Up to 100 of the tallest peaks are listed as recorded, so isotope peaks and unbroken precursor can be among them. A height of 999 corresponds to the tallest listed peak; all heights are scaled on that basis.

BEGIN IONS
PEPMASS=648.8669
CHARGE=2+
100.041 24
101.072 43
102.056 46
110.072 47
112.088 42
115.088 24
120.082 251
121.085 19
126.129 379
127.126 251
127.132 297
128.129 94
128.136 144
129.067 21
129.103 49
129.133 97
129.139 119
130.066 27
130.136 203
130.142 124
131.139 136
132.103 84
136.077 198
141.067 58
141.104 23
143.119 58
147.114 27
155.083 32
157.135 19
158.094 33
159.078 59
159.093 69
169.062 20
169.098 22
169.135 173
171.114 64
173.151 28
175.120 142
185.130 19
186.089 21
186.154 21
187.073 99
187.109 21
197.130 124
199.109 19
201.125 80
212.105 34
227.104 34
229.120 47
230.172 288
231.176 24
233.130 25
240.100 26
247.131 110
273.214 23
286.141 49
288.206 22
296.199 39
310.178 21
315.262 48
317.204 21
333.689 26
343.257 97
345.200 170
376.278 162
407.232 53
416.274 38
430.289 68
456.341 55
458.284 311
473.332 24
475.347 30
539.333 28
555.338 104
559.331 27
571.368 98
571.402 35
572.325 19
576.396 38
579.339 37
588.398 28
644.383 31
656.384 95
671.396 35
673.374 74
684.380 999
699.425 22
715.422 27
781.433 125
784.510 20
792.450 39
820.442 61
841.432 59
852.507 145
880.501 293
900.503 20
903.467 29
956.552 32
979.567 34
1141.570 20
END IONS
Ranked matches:
1) [TMT6plex]-DLPEPVVADL: confident
Modified residues: a TMT 6/10/11-plex tag on the N-terminus | Theoretical neutral mass: 1295.7176 Da | Intensity explained: 58% | Backbone bonds with an ion: 9 of 9 | From protein: Proline--tRNA ligase (proS, Q0K6Q0) | Protein's organism: Cupriavidus necator | Measured neutral mass: 1295.719 Da | Residues the ladder does not order: none
Peak annotations: 102.06 imm(E); 126.13 reporter ion; 127.13 reporter ion; 127.13 reporter ion; 128.13 reporter ion; 128.14 reporter ion; 129.13 reporter ion; 129.14 reporter ion; 130.14 reporter ion; 130.14 reporter ion; 131.14 reporter ion; 132.10 y1; 229.12 y2-H2O; 230.17 intact tag; 231.18 intact tag iso1; 247.13 y2; 286.14 internal VAD; 296.20 internal PVV; 317.20 a1; 345.20 b1; 430.29 a2; 458.28 b2; 555.34 b3; 656.38 a4; 684.38 b4; 781.43 b5; 852.51 a6; 880.50 b6; 979.57 b7

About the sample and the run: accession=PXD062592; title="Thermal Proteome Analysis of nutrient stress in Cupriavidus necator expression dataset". Species of origin: Cupriavidus necator H16. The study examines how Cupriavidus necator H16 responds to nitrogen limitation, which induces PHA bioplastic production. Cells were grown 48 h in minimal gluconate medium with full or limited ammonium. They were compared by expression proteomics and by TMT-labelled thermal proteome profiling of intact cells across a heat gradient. Proteolytic enzyme: trypsin. Spectrometer: Q Exactive. Fragment peaks have been charge-reduced to 1+ wherever their charge could be determined.